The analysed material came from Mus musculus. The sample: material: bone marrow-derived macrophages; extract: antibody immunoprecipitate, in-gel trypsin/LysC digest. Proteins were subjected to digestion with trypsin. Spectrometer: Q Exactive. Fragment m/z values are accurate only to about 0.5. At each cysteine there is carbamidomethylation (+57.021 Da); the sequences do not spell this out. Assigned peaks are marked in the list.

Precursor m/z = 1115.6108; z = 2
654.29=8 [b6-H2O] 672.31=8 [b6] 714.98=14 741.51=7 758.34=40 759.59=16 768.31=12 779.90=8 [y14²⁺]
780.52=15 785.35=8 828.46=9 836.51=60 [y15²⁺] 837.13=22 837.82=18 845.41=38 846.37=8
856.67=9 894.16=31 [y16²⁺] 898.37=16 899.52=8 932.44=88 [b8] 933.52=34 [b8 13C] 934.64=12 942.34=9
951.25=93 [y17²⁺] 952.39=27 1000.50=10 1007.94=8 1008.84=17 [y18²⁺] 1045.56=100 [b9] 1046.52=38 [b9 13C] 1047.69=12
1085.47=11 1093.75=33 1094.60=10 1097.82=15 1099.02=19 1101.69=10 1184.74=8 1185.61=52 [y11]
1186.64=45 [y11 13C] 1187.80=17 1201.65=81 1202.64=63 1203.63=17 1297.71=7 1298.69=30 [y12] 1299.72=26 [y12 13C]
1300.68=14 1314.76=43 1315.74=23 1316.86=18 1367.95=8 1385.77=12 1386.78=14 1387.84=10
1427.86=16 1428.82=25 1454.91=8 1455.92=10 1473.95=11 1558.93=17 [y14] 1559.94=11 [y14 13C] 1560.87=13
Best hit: TLDNDIM[+15.9949]LIKLSSPVTLNAR (confidence 60%); TLN[+0.9840]NDIM[+15.9949]LIKLSSPVTLNAR (confidence 5%)